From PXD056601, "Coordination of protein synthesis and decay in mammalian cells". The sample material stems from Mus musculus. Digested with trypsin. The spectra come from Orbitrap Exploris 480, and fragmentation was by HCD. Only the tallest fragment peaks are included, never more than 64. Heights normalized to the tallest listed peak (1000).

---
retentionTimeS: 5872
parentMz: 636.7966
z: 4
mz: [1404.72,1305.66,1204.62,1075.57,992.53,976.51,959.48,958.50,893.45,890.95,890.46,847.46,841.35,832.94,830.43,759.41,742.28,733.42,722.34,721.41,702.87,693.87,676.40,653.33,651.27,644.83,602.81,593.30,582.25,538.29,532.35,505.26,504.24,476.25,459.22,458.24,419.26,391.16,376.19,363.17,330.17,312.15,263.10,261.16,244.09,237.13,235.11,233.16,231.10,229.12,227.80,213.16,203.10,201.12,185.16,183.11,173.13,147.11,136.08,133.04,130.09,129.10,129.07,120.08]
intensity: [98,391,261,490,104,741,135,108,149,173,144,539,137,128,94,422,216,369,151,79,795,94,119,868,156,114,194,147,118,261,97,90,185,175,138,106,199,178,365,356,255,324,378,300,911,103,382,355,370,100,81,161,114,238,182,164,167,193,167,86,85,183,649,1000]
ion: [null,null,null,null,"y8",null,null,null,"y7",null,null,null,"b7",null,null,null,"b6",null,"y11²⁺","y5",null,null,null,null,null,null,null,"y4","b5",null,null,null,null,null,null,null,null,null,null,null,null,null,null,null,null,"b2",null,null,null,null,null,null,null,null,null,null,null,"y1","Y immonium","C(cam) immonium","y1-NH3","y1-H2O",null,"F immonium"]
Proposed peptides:
1) HVTEDC[+57.0215]VFIYC[+57.0215]QVGDKPYWK [confident]
Calculated monoisotopic mass: 2543.1614 Da
Backbone bonds with an ion: 10 of 19
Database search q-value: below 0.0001
Protein: Thioredoxin domain-containing protein 17 (Txndc17, Q9CQM5)
Location: 59-78
Organism: Mus musculus
Order taken from the database: H1-V2, T3-D5, F8-I9, Y10-Q12, G14-D15, P17-W19